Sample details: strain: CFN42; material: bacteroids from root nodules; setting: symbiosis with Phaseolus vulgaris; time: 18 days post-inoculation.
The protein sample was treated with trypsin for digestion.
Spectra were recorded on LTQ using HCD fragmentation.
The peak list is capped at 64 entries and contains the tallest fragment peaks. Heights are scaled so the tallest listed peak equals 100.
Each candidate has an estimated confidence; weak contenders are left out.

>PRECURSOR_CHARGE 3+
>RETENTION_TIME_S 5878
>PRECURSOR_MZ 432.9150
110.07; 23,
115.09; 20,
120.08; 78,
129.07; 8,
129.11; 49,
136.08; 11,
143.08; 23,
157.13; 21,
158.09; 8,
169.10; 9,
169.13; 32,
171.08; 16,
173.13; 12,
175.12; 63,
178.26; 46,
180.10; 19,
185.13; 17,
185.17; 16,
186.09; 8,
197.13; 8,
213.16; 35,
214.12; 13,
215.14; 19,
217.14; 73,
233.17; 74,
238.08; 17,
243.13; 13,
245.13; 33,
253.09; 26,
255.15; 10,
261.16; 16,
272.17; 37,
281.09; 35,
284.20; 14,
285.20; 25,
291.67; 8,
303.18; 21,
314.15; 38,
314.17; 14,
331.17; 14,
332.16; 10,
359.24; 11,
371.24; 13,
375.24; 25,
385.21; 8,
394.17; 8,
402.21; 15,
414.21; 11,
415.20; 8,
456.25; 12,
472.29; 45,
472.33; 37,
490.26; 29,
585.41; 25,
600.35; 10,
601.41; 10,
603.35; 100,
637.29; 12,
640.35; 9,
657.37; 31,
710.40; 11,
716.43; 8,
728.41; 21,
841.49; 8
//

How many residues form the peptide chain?
13 residues.

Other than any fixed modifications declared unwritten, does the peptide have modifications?
No modifications to list.

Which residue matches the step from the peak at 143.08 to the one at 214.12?
Gap: 71.04 | Match: alanine (A) | Residue mass: 71.04

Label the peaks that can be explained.
175.12	y(1)
272.17	y(2)
371.24	y(3)
472.29	y(4)
600.35	y(5)
657.37	y(6)
728.41	y(7)
841.49	y(8)
143.08	b(2)
214.12	b(3)
456.25	b(5)
158.09	y(1)-NH3
255.15	y(2)-NH3
291.67	y(5)-H2O++
640.35	y(6)-NH3
710.40	y(7)-H2O
115.09	a(2)
314.17	ALE internal
385.21	AALE internal

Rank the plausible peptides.
AAALEIAGQTVPR, 99%

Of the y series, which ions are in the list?
y1, y2, y3, y4, y5, y6, y7 and y8.

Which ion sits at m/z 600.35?
m/z 600.35: y(5), the last 5 residues (QTVPR), charge 1+.

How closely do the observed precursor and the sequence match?
The computed m/z is 432.9139; the error is therefore +2.6 ppm.

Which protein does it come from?
Probable sugar ABC transporter, substrate-binding protein (RHE_PB00122, Q2K245), residues 288 to 300.